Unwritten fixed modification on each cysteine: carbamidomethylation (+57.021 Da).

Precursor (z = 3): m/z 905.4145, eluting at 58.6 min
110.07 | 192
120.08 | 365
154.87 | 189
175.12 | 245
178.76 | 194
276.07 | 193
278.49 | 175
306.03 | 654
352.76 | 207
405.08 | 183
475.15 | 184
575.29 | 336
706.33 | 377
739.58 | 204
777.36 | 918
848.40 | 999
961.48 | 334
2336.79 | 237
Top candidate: NEM[Oxidation]NCKEDQFQLSLLAAMGNTQR
Chance of being right: 90%
Could also be: none
Share of listed intensity explained: 58% | Bonds covered: 6 of 22 | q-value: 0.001 | Protein match: Coatomer subunit beta (COPB1, P53618)
Identified fragments:
ion	m/z
immonium F	120.08
y1	175.12
y5	575.29
y6	706.33
y7	777.36
y8	848.40
y9	961.48

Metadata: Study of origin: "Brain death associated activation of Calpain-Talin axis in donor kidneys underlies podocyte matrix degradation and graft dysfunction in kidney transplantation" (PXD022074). The biological material was derived from Homo sapiens. The sample: run type: fraction series; material: kidney cortex biopsy, pooled; fraction: gel slice 07. Cleaved with trypsin. The instrument used was Q Exactive HF.